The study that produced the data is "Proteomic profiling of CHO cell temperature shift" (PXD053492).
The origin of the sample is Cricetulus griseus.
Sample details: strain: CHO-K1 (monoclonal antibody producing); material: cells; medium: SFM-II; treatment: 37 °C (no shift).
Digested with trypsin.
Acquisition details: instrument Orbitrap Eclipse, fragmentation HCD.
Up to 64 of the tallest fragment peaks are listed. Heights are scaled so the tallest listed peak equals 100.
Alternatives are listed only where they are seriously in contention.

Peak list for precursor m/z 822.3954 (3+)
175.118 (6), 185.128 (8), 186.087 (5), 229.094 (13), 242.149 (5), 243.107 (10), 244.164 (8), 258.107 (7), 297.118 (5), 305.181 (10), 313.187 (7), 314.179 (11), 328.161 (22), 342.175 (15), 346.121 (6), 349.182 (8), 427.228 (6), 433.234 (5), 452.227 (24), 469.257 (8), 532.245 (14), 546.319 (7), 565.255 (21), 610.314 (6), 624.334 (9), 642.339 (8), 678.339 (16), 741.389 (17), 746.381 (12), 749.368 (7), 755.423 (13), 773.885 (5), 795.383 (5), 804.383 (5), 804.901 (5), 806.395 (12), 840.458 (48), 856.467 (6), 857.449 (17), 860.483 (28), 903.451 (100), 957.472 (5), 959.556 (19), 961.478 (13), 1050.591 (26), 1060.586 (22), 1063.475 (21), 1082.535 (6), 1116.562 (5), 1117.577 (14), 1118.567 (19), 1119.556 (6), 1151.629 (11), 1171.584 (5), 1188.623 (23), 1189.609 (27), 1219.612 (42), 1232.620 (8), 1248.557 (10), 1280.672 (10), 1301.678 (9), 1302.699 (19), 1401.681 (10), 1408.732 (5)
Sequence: AIQESLLTTMEGQC[Carbamidomethyl]PGALSESSR
Estimated confidence: good, 90%
Chemical formula: C100H169N29O39S2
Calculated mass: 2464.1574 Da
Precursor mass error: +2.8 ppm
Observed mass: 2464.164 Da
Order not shown by the fragments: A1-I2, E4-L6, T9-E11, G12-Q13, S19-E20
Peak annotations:
y9: 903.451
y9^2: 452.227
y10: 1063.475
y5: 565.255
y6: 678.339
y10^2: 532.245
b7: 755.423
y8: 806.395
y12: 1248.557
b6-H2O: 624.334
y3: 349.182
b6: 642.339
b2: 185.128
b3: 313.187
y7: 749.368
y1: 175.118
b8: 856.467
internal GAL: 242.149